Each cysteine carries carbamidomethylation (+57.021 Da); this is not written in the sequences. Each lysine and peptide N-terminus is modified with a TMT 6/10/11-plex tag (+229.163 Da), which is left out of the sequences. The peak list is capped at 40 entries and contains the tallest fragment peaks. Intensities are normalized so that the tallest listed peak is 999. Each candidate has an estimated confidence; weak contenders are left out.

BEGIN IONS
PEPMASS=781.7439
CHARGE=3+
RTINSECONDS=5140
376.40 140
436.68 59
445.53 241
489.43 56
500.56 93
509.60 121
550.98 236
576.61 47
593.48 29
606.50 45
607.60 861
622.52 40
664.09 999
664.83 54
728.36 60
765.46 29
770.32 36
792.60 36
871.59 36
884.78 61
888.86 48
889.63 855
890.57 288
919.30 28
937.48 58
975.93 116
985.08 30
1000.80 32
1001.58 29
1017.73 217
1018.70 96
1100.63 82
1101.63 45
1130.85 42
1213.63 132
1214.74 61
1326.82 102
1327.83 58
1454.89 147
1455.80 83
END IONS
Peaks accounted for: y1 +K 376.40, y2 +I 489.43, y3 +S 576.61, y5 +DT 792.60, y6 +P 889.63, y6^2 445.53, y7 +Q 1017.73, y7^2 509.60, y8 +I 1130.85, y9^2 +L 622.52, b7 937.48, b8 +Y 1100.63, b8^2 550.98, b9 +L 1213.63, b9^2 607.60, b10 +I 1326.82, b10^2 664.09, b11 +Q 1454.89, b14^2 +PDT 884.78, y6-18 871.59, b16-18^2 975.93, y6 13C 890.57, y7 13C 1018.70, b8 13C 1101.63, b9 13C 1214.74, b10 13C 1327.83, b11 13C 1455.80
Proposed peptides:
#1 GGETSEM(+15.99)YLIQPDTSIK, firm
Modified residues: oxidation on M7; Formula: C96[13C]8H169N21[15N]2O35S; Share of listed intensity explained: 90%; Bonds covered: 9 of 16; Source protein: Fibrinogen beta chain (Fgb, Q8K0E8); Species: Mus musculus; Precursor neutral mass: 2342.210 Da

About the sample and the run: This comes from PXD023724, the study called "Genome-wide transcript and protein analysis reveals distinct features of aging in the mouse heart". Source species: Mus musculus. Whole hearts lysed in SDS buffer, reduced/alkylated, methanol/chloroform precipitated, Lys-C/trypsin digested, TMT 10-plex labelled, basic reversed-phase fractionated into 24 fractions, LC-MS/MS on Orbitrap Fusion. Experimental condition: strain: Diversity Outbred; material: heart; mixed in run: 10 mice of ages 6, 12 and 18 months, both sexes. The protein sample was treated with trypsin for digestion. The measurements used Orbitrap Fusion as the mass spectrometer and CID for fragmentation. Fragment masses are of low resolution, good to about 0.5 m/z.